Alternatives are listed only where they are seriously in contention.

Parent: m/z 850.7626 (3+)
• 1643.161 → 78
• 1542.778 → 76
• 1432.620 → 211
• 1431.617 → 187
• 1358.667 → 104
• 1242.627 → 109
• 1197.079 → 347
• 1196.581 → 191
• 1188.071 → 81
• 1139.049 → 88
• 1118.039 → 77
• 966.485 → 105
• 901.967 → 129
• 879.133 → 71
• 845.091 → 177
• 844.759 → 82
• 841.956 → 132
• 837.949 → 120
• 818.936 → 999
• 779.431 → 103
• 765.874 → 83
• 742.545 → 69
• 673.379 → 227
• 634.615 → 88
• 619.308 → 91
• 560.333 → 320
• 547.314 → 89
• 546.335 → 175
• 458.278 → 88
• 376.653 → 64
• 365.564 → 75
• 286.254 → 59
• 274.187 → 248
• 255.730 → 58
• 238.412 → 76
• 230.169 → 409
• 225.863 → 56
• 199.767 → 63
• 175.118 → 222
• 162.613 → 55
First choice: [TMT6plex]-SMVNTK[TMT6plex]PEQAEEESEEVR (prob. 0.90)
Calculated monoisotopic mass: 2549.2685 Da | Precursor mass error: -1.0 ppm | Share of listed intensity explained: 42% | Cleavages seen: 7 of 17 | Protein match: Hsp90 co-chaperone Cdc37 (CDC37, A0ABI8AJE7) | Residues: 187-204 | Taxon: Felis catus | Residues whose order the peaks leave open: S1-V3, N4-K6, P7-E8, Q9-E12, S14-E16
Peak assignments:
y1	175.118
intact tag	230.169
y2	274.187
b3	547.314
b6^2	560.333
y5	619.308
b8^2	673.379
prec-H2O^3	844.759
prec-NH3^3	845.091
b12^2	901.967
b13^2	966.485
b16^2	1139.049
y12	1431.617
y12 isotope	1432.620

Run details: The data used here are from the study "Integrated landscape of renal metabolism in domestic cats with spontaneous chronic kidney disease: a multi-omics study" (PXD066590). The sample was sourced from Felis catus. Sample details: material: kidney cortex. Digested with trypsin. The spectra were recorded on Orbitrap Fusion Lumos.